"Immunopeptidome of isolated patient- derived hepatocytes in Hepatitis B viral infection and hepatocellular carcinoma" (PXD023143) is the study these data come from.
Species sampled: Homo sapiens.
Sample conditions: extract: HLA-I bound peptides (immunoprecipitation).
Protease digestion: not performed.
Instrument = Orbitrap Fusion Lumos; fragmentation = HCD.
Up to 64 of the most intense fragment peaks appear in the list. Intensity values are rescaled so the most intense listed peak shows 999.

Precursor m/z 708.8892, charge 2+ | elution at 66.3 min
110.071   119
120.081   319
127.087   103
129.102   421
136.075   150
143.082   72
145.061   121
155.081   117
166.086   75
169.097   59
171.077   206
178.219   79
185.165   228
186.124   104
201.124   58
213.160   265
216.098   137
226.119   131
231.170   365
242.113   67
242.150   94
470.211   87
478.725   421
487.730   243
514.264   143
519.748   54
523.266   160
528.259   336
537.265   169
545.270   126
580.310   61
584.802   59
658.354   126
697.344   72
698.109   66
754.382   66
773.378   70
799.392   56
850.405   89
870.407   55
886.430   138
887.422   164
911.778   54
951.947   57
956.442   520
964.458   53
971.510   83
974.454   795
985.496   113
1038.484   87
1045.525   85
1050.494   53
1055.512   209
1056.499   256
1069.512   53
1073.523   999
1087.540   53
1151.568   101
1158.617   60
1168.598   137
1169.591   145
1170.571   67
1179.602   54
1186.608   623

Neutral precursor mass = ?
1415.764 Da; that is (m/z − 1.00728) times 2.

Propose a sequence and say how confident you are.
- SGASGGKIDNSVLVL (99%)

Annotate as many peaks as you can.
b2+ = 145.06; int(GK) = 186.12; y2-H2O+ = 213.16; b3+ = 216.10; y2+ = 231.17; b11-H2O++ = 478.73; b11++ = 487.73; b12-H2O++ = 528.26; b12++ = 537.27; b7+ = 545.27; b13-H2O++ = 584.80; b8+ = 658.35; b9+ = 773.38; b10+ = 887.42; b11-H2O+ = 956.44; b11+ = 974.45; a12+ = 1045.53; b12-H2O+ = 1055.51; b12-NH3+ = 1056.50; b12+ = 1073.52; a13+ = 1158.62; b13-H2O+ = 1168.60; b13+ = 1186.61